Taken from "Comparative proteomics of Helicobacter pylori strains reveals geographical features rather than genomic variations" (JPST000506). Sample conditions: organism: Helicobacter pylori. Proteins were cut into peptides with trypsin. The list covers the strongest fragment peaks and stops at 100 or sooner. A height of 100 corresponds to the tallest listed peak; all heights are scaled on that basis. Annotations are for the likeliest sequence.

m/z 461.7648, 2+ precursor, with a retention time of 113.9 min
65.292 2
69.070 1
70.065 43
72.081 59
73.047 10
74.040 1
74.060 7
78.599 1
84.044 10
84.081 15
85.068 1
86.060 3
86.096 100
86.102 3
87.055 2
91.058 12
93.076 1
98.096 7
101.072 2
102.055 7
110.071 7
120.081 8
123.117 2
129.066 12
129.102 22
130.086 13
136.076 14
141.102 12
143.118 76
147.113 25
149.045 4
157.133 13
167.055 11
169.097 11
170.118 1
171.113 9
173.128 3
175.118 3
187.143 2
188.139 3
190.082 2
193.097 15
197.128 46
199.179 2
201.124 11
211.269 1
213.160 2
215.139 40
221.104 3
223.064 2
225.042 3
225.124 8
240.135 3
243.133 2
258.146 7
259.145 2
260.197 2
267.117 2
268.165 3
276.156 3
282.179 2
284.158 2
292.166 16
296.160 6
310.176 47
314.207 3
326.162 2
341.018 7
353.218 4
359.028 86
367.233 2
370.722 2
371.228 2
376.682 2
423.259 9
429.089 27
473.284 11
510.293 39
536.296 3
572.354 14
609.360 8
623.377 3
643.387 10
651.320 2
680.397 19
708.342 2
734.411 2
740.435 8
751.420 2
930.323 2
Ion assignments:
147.113 y1 +K
310.176 y2 +Y
423.259 y3 +I
510.293 y4 +S
609.360 y5 +V
680.397 y6 +A
243.133 b2 +EI
129.102 y1-H2O
130.086 y1-NH3
292.166 y2-H2O
225.124 b2-H2O
296.160 b3-H2O
102.055 a1
215.139 a2
240.135 int AVS-H2O
258.146 int AVS
371.228 int IAVS
72.081 immonium V
84.044 immonium E-H2O
84.081 immonium K-NH3
86.096 immonium L/I
136.076 immonium Y
Top hit: EIAVSIYK
Confidence: almost certain
Also possible: none close
Modified residues: none | Intensity explained: 45% | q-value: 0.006 | Neutral mass: 921.515 Da